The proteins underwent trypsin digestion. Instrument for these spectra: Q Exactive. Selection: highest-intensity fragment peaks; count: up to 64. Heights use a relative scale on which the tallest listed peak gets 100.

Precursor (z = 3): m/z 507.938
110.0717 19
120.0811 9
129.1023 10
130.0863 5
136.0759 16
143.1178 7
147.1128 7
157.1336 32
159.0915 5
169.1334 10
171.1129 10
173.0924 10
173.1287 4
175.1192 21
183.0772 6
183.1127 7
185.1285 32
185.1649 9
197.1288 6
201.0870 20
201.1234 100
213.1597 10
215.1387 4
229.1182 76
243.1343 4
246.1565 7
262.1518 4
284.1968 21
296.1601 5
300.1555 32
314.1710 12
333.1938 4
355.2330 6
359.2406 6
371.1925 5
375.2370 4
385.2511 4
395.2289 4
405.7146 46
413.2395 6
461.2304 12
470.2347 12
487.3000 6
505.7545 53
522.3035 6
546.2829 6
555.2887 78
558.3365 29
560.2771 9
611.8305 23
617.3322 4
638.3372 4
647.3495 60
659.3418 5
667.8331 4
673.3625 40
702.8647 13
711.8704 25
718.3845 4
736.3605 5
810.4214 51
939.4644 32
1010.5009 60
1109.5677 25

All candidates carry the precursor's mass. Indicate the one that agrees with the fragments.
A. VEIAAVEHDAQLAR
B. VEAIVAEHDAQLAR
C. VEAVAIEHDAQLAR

Choice B, VEAIVAEHDAQLAR. b and y ion matches: 16 for A, 20 for B and 15 for C.

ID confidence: almost certain
Peaks accounted for: 110.0717 = H immonium, 143.1178 = VA-CO internal, 157.1336 = AI-CO internal, 171.1129 = VA internal, 173.0924 = EA-CO internal, 175.1192 = y1, 183.0772 = EA-H2O internal, 185.1285 = AI internal, 185.1649 = IV-CO internal, 201.0870 = EA internal, 201.1234 = a2, 213.1597 = IV internal, 229.1182 = b2, 246.1565 = y2, 284.1968 = AIV internal, 296.1601 = EAI-H2O internal, 300.1555 = b3, 314.1710 = EAI internal, 355.2330 = AIVA internal, 359.2406 = y3, 395.2289 = b4-H2O, 405.7146 = y7(2+), 413.2395 = b4, 461.2304 = y8-H2O(2+), 470.2347 = y8(2+), 487.3000 = y4, 505.7545 = y9(2+), 546.2829 = y10-H2O(2+), 555.2887 = y10(2+), 558.3365 = y5, 611.8305 = y11(2+), 647.3495 = y12(2+), 673.3625 = y6, 702.8647 = y13-H2O(2+), 711.8704 = y13(2+), 810.4214 = y7, 939.4644 = y8, 1010.5009 = y9, 1109.5677 = y10